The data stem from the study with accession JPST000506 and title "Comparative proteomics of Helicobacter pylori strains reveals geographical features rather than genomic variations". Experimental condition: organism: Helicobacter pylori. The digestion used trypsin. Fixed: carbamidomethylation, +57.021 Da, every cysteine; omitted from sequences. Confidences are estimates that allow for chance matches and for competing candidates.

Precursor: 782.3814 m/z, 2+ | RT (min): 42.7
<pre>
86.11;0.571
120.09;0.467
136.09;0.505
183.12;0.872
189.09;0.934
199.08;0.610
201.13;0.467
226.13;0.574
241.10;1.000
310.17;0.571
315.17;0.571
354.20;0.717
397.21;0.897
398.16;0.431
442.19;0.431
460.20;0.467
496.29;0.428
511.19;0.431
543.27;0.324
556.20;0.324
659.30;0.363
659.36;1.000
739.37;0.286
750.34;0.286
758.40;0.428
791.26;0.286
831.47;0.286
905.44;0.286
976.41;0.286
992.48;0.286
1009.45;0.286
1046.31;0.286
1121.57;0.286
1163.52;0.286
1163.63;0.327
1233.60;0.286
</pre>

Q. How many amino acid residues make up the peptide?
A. 14 residues.

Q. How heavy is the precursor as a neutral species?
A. 1562.748 Da, where the mass equals 2 times (m/z − 1.00728).

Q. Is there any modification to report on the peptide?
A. No reportable modification.

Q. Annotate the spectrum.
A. 183.12 b2-H2O, 201.13 b2, 310.17 y2, 397.21 y3, 496.29 y4, 659.30 b7, 659.36 y5, 758.40 y6, 905.44 b9, 992.48 y8

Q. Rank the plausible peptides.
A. ISEANGSFVYVSYK (confidence 99%)

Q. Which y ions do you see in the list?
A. y2, y3, y4, y5, y6 and y8.

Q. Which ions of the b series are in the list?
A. b2, b7 and b9.

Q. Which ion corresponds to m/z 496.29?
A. The signal at m/z 496.29 corresponds to y4, namely the last 4 residues (VSYK), charge 1+.

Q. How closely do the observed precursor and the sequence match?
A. Since the calculated m/z is 782.3881, the error works out to -8.6 ppm.